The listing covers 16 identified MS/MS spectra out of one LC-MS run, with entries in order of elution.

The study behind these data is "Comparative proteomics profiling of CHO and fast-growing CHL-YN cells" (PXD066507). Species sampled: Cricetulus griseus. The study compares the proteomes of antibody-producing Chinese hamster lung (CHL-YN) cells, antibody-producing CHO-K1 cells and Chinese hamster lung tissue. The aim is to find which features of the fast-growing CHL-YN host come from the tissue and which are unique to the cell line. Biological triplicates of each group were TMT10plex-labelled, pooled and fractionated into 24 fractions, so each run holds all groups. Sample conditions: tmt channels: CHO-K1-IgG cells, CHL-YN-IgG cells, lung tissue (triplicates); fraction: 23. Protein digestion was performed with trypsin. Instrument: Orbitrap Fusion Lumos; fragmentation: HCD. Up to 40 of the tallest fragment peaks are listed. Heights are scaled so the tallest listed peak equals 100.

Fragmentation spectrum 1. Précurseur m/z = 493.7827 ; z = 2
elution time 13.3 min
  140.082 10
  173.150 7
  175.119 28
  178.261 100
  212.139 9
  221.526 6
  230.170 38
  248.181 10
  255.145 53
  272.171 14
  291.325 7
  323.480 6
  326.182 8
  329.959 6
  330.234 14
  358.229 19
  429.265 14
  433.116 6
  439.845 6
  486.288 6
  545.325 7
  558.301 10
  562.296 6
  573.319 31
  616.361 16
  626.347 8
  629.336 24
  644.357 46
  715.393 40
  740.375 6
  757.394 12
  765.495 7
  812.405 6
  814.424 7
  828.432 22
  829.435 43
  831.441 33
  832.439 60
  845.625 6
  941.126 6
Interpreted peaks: y1 = 175.119; cleaved tag = 230.170; y2-NH3 = 255.145; y2 = 272.171; y3-NH3 = 326.182; a1 = 330.234; b1 = 358.229; b2 = 429.265; b3 = 486.288; a4 = 545.325; y6 = 558.301; b4 = 573.319; a5 = 616.361; b5-H2O = 626.347; y7 = 629.336; b5 = 644.357; b6 = 715.393
Peptide: [TMT6plex]-QAGSAAPR, probability 0.99
PTMs: a TMT 6/10/11-plex tag on the N-terminus; Intensity explained: 49%

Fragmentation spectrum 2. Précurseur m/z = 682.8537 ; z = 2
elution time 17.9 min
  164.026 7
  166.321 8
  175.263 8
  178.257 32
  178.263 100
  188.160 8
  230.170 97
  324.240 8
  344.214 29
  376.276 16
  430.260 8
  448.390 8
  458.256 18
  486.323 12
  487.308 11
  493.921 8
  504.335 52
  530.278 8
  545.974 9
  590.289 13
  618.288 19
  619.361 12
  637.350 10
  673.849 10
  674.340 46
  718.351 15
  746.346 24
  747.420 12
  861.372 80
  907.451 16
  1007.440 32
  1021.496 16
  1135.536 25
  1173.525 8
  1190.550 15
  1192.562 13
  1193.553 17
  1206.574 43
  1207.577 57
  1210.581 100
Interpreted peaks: cleaved tag = 230.170; b1 = 344.214; y1 = 376.276; a2 = 430.260; b2 = 458.256; y2-H2O = 486.323; y2-NH3 = 487.308; y2 = 504.335; a3 = 590.289; b3 = 618.288; y3 = 619.361; p-H2O++ = 673.849; p-NH3++ = 674.340; a4 = 718.351; b4 = 746.346; y4 = 747.420; b5 = 861.372; y5 = 907.451; y6 = 1021.496
Peptide: [TMT6plex]-NNC[Carbamidomethyl]QDQK[TMT6plex], probability 0.99
PTMs: a TMT 6/10/11-plex tag on the N-terminus, carbamidomethylation on C3 and a TMT 6/10/11-plex tag on K7; Intensity explained: 49%

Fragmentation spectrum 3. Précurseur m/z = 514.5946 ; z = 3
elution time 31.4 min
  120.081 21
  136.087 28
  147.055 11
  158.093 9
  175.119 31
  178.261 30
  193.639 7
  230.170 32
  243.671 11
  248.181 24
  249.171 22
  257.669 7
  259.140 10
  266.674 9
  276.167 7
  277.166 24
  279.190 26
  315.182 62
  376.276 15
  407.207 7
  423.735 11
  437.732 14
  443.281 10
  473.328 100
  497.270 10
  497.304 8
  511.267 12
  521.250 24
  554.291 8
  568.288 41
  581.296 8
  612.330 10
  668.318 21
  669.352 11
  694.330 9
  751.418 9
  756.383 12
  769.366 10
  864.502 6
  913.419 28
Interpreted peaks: Imm-F = 120.081; y1-NH3 = 158.093; y1 = 175.119; b1++ = 193.639; cleaved tag = 230.170; b2++ = 257.669; y2-NH3 = 259.140; y2 = 276.167; b3++ = 315.182; y3 = 407.207; b6++ = 437.732; b2-NH3 = 497.304; b7++ = 511.267; y4 = 521.250; b8++ = 568.288; b3-NH3 = 612.330; y5 = 668.318; b4-NH3 = 669.352; b5-NH3 = 756.383; y6 = 769.366; y8 = 913.419
Peptide: [TMT6plex]-RQDGSTFNMTR, probability 0.99
PTMs: a TMT 6/10/11-plex tag on the N-terminus; Intensity explained: 51%

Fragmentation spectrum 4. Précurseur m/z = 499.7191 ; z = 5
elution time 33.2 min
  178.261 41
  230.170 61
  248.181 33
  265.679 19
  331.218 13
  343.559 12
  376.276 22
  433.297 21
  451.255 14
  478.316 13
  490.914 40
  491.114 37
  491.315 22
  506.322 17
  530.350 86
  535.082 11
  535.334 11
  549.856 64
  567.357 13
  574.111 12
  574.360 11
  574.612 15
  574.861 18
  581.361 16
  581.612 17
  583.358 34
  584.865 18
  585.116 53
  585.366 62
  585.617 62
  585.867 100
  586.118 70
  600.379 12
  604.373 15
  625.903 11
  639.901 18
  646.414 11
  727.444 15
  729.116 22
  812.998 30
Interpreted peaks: cleaved tag = 230.170; y3++ = 265.679; b1 = 331.218; b5+++ = 343.559; y1 = 376.276; y2 = 433.297; b5-NH3++ = 506.322; y3 = 530.350; y6++ = 549.856; b7-NH3++ = 583.358; y7++ = 600.379; b8-NH3++ = 639.901
Peptide: [TMT6plex]-TPSK[TMT6plex]RPGLTPNK[TMT6plex]PGK[TMT6plex], probability 0.99
PTMs: a TMT 6/10/11-plex tag on the N-terminus, a TMT 6/10/11-plex tag on K4, a TMT 6/10/11-plex tag on K12 and a TMT 6/10/11-plex tag on K15; Intensity explained: 32%

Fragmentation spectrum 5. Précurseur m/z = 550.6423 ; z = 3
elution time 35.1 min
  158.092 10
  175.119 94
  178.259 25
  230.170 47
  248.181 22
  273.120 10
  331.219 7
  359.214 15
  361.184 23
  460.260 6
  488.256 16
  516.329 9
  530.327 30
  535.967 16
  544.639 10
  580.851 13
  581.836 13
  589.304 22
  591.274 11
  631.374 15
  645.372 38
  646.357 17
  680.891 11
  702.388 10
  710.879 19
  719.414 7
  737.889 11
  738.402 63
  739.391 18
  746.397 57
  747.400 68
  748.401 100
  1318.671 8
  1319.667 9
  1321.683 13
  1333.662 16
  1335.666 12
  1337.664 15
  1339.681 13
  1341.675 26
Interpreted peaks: y1-NH3 = 158.092; y1 = 175.119; cleaved tag = 230.170; y2-NH3 = 273.120; a1 = 331.219; b1 = 359.214; y3 = 361.184; a2 = 460.260; b2 = 488.256; b5++ = 530.327; p-H2O+++ = 544.639; b6++ = 580.851; y8++ = 581.836; b3 = 589.304; y5 = 591.274; b7++ = 645.372; y9++ = 646.357; b8++ = 680.891; b4 = 702.388; b9++ = 738.402
Peptide: [TMT6plex]-EETLK[TMT6plex]TEADR, probability 0.99
PTMs: a TMT 6/10/11-plex tag on the N-terminus and a TMT 6/10/11-plex tag on K5; Intensity explained: 49%

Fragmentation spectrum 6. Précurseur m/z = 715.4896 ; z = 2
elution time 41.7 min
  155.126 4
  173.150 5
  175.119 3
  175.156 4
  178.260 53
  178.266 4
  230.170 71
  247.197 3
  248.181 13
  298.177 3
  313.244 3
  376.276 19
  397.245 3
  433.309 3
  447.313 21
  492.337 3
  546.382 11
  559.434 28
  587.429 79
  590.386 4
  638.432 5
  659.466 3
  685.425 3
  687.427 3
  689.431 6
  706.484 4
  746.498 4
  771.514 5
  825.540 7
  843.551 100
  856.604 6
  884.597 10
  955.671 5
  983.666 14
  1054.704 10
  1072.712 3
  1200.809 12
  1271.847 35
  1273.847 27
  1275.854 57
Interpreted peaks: cleaved tag = 230.170; int PSL = 298.177; y1 = 376.276; int PSLV = 397.245; y2 = 447.313; b5++ = 492.337; y3 = 546.382; a1 = 559.434; b1 = 587.429; y4 = 659.466; p-H2O++ = 706.484; y5 = 746.498; b3 = 771.514; y6-H2O = 825.540; y6 = 843.551; a4 = 856.604; b4 = 884.597; a5 = 955.671; b5 = 983.666; b6 = 1054.704
Peptide: [TMT6plex]-K[TMT6plex]PSLVAK[TMT6plex], probability 0.99
PTMs: a TMT 6/10/11-plex tag on the N-terminus, a TMT 6/10/11-plex tag on K1 and a TMT 6/10/11-plex tag on K7; Intensity explained: 62%

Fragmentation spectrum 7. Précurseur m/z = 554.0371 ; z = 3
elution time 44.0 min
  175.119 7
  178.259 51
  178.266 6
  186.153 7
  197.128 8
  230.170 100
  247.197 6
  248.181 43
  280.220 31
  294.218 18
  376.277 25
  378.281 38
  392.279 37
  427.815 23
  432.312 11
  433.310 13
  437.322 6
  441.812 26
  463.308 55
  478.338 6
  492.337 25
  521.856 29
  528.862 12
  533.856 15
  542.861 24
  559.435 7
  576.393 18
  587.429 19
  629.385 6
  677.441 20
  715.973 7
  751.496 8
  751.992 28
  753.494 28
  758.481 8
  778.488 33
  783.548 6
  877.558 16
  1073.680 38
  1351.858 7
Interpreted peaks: int PV = 197.128; cleaved tag = 230.170; b1++ = 294.218; y1 = 376.277; b3++ = 392.279; b4++ = 441.812; y2 = 463.308; b5++ = 492.337; b6-H2O++ = 533.856; b6++ = 542.861; a1 = 559.435; y3 = 576.393; b1 = 587.429; y4 = 677.441; y5 = 778.488; b3 = 783.548; y6 = 877.558; y8 = 1073.680
Peptide: [TMT6plex]-K[TMT6plex]PVVTTISK[TMT6plex], probability 0.99
PTMs: a TMT 6/10/11-plex tag on the N-terminus, a TMT 6/10/11-plex tag on K1 and a TMT 6/10/11-plex tag on K9; Intensity explained: 56%

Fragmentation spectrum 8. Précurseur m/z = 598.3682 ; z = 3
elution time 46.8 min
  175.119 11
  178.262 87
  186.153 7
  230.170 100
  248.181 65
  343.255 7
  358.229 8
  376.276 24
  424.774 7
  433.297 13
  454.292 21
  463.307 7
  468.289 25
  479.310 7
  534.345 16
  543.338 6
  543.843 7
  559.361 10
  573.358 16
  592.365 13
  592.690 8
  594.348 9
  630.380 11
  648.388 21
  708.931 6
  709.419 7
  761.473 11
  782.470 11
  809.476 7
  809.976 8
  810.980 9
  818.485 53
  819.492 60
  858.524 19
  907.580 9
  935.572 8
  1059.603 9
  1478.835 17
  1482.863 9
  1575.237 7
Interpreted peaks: cleaved tag = 230.170; y1 = 376.276; b4++ = 424.774; y2 = 433.297; b5++ = 468.289; y3 = 534.345; b7++ = 573.358; p-H2O+++ = 592.365; p-NH3+++ = 592.690; b8++ = 630.380; y4 = 648.388; y10++ = 708.931; b10++ = 709.419; y5 = 761.473; y6 = 858.524; a5 = 907.580; b5 = 935.572; y9 = 1059.603
Peptide: [TMT6plex]-FK[TMT6plex]GGSPLNTGK[TMT6plex], probability 0.99
PTMs: a TMT 6/10/11-plex tag on the N-terminus, a TMT 6/10/11-plex tag on K2 and a TMT 6/10/11-plex tag on K11; Intensity explained: 43%

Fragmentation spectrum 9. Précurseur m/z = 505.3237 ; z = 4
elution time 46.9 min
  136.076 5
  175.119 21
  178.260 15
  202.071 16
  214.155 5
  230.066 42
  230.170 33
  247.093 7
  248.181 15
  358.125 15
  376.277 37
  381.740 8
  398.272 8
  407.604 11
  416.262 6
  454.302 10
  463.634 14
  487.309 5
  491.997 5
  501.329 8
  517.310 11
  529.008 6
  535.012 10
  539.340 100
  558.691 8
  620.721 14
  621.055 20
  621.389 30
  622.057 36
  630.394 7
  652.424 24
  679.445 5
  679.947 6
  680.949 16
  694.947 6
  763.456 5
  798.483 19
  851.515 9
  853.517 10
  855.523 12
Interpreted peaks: y1 = 175.119; cleaved tag = 230.170; b4+++ = 407.604; y4 = 416.262; b6+++ = 463.634; b7+++ = 501.329; y5 = 517.310; b8+++ = 535.012; b9+++ = 558.691; y6 = 630.394; b6++ = 694.947; y8 = 798.483
Peptide: [TMT6plex]-FK[TMT6plex]K[TMT6plex]EPALTAVAR, probability 0.99
PTMs: a TMT 6/10/11-plex tag on the N-terminus, a TMT 6/10/11-plex tag on K2 and a TMT 6/10/11-plex tag on K3; Intensity explained: 24%

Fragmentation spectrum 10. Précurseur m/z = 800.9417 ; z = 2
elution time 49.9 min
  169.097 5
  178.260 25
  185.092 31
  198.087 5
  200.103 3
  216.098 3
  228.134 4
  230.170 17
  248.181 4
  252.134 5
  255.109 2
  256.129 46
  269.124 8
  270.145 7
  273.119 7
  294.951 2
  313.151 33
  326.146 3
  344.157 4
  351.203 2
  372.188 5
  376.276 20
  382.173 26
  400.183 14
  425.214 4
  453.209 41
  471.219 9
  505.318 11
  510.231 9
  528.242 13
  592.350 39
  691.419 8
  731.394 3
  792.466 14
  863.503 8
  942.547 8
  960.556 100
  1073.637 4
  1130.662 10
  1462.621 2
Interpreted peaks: int PA = 169.097; b2 = 185.092; int AGS-H2O = 198.087; int AAG = 200.103; int AGS = 216.098; a3 = 228.134; cleaved tag = 230.170; int PAT-H2O = 252.134; b3 = 256.129; int PAT = 270.145; int GSAG = 273.119; b4 = 313.151; a5 = 372.188; y1 = 376.276; b5-H2O = 382.173; b5 = 400.183; b6-H2O = 453.209; b6 = 471.219; y2 = 505.318; b7-H2O = 510.231; b7 = 528.242; y3 = 592.350; y4 = 691.419; y5 = 792.466; y6 = 863.503; y7-H2O = 942.547; y7 = 960.556; y8 = 1073.637; y9 = 1130.662
Peptide: [Acetyl]-AAAGSAGLPATVSEK[TMT6plex], probability 0.99
PTMs: acetylation on the N-terminus and a TMT 6/10/11-plex tag on K15; Intensity explained: 89%

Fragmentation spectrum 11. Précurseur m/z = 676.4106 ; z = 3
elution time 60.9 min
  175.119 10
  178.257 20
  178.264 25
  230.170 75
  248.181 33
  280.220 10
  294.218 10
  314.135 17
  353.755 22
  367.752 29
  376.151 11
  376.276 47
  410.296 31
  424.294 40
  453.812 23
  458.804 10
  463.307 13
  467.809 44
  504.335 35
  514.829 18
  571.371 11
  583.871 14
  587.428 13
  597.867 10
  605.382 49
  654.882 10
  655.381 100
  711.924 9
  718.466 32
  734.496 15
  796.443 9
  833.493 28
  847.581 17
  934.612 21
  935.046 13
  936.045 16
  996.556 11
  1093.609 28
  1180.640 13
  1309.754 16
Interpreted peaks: cleaved tag = 230.170; b1++ = 294.218; b2++ = 367.752; int PYD = 376.151; y1 = 376.276; b3++ = 424.294; b4-H2O++ = 458.804; b4++ = 467.809; y2 = 504.335; b1 = 587.428; b6++ = 597.867; y3 = 605.382; b7++ = 655.381; b8++ = 711.924; y4 = 718.466; b2 = 734.496; y5 = 833.493; b3 = 847.581; b4 = 934.612; y6 = 996.556; y7 = 1093.609; y8 = 1180.640; b7 = 1309.754
Peptide: [TMT6plex]-K[TMT6plex]FLSPYDLTQK[TMT6plex], probability 0.99
PTMs: a TMT 6/10/11-plex tag on the N-terminus, a TMT 6/10/11-plex tag on K1 and a TMT 6/10/11-plex tag on K11; Intensity explained: 69%

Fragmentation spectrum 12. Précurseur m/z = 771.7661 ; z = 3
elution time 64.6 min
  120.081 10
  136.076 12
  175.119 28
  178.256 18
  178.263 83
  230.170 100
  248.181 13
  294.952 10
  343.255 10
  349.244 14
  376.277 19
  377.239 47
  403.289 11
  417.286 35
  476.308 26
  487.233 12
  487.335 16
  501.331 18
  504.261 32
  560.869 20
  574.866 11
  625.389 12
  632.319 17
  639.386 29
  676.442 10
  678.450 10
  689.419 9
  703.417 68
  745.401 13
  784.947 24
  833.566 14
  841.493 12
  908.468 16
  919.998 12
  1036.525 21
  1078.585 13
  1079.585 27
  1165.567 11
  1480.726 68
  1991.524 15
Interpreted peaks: Imm-F = 120.081; Imm-Y = 136.076; y1 = 175.119; cleaved tag = 230.170; a1 = 349.244; b1 = 377.239; b3++ = 417.286; b2 = 476.308; y4-NH3 = 487.233; b5++ = 501.331; y4 = 504.261; b6++ = 574.866; y5 = 632.319; b7++ = 639.386; b8++ = 703.417; y6 = 745.401; b9++ = 784.947; b3 = 833.566; b10++ = 841.493; y7 = 908.468; y8 = 1036.525; y9 = 1165.567; y12 = 1480.726
Peptide: [TMT6plex]-FVK[TMT6plex]PAFEQYIQPTMR, probability 0.99
PTMs: a TMT 6/10/11-plex tag on the N-terminus and a TMT 6/10/11-plex tag on K3; Intensity explained: 67%

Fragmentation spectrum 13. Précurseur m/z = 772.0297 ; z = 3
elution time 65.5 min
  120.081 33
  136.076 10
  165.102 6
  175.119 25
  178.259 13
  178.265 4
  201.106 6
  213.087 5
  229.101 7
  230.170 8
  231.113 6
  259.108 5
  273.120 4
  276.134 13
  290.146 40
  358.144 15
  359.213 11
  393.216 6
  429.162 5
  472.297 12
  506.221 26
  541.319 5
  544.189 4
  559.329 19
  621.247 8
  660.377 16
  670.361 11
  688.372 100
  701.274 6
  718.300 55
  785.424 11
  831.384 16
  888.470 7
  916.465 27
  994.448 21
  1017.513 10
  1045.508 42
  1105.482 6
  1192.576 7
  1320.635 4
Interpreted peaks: Imm-F = 120.081; Imm-Y = 136.076; y1 = 175.119; int PM-CO = 201.106; int PD = 213.087; int PM = 229.101; cleaved tag = 230.170; y2-NH3 = 273.120; int FQ = 276.134; y2 = 290.146; int EPM = 358.144; b1 = 359.213; int PDTD = 429.162; b2 = 472.297; y4 = 506.221; b3-H2O = 541.319; int PDTDD = 544.189; b3 = 559.329; y5 = 621.247; a4 = 660.377; b4-H2O = 670.361; b4 = 688.372; y6-NH3 = 701.274; y6 = 718.300; b5 = 785.424; y7 = 831.384; a6 = 888.470; b6 = 916.465; y8 = 994.448; a7 = 1017.513; b7 = 1045.508; y9-NH3 = 1105.482; b8 = 1192.576; b9 = 1320.635
Peptide: [TMT6plex]-ELSEPMEFQYLPDTDDR, probability 0.99
PTMs: a TMT 6/10/11-plex tag on the N-terminus; Intensity explained: 94%

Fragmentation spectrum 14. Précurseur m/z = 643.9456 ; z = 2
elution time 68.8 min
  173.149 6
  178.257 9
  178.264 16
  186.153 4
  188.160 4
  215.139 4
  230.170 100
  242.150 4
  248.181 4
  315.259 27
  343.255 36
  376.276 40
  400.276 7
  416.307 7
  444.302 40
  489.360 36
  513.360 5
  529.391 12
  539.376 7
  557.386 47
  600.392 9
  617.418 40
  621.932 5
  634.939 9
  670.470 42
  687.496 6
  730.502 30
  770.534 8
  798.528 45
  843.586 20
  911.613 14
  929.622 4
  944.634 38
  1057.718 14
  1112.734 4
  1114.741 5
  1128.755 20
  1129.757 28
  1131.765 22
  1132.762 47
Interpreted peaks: int TL = 215.139; cleaved tag = 230.170; int LQ = 242.150; a1 = 315.259; b1 = 343.255; y1 = 376.276; a2 = 416.307; b2 = 444.302; y2 = 489.360; a3 = 529.391; b3-H2O = 539.376; b3 = 557.386; y3-NH3 = 600.392; y3 = 617.418; p-H2O++ = 634.939; b4 = 670.470; y4 = 730.502; a5 = 770.534; b5 = 798.528; y5 = 843.586; b6 = 911.613; y6 = 944.634
Peptide: [TMT6plex]-LTLLQLK[TMT6plex], probability 0.99
PTMs: a TMT 6/10/11-plex tag on the N-terminus and a TMT 6/10/11-plex tag on K7; Intensity explained: 74%

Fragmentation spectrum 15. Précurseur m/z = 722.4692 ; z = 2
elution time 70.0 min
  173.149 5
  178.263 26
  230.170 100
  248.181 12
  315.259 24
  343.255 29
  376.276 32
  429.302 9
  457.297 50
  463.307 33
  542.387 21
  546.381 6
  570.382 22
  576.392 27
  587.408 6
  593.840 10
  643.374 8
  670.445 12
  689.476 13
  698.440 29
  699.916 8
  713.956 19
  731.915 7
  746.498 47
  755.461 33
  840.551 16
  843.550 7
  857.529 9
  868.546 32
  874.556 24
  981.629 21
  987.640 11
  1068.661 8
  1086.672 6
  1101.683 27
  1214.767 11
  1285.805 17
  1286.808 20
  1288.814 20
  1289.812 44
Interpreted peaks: cleaved tag = 230.170; a1 = 315.259; b1 = 343.255; y1 = 376.276; a2 = 429.302; b2 = 457.297; y2 = 463.307; a3 = 542.387; b3 = 570.382; y3 = 576.392; a4 = 670.445; y4 = 689.476; b4 = 698.440; p-NH3++ = 713.956; y5 = 746.498; b5 = 755.461; a6 = 840.551; y6-NH3 = 857.529; b6 = 868.546; y6 = 874.556; b7 = 981.629; y7 = 987.640; b8 = 1068.661; y8 = 1101.683
Peptide: [TMT6plex]-LNLQGLLSK[TMT6plex], probability 0.99
PTMs: a TMT 6/10/11-plex tag on the N-terminus and a TMT 6/10/11-plex tag on K9; Intensity explained: 75%

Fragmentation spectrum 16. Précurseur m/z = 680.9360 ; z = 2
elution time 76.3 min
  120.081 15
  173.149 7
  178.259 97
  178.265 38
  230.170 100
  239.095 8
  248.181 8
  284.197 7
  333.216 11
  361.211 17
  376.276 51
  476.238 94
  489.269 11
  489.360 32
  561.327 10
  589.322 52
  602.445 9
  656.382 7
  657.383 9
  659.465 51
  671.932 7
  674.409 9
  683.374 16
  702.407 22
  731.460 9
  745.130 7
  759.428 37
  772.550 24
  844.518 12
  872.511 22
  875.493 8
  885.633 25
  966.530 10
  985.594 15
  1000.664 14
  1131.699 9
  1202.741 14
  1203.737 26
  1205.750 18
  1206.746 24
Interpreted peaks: cleaved tag = 230.170; int LIG = 284.197; a1 = 333.216; b1 = 361.211; y1 = 376.276; b2 = 476.238; y2 = 489.360; a3 = 561.327; b3 = 589.322; y3 = 602.445; y4 = 659.465; p-H2O++ = 671.932; a4 = 674.409; b4 = 702.407; b5 = 759.428; y5 = 772.550; a6 = 844.518; b6 = 872.511; y6 = 885.633; b7 = 985.594; y7 = 1000.664
Peptide: [TMT6plex]-MDLIGLLK[TMT6plex], probability 0.99
PTMs: a TMT 6/10/11-plex tag on the N-terminus and a TMT 6/10/11-plex tag on K8; Intensity explained: 65%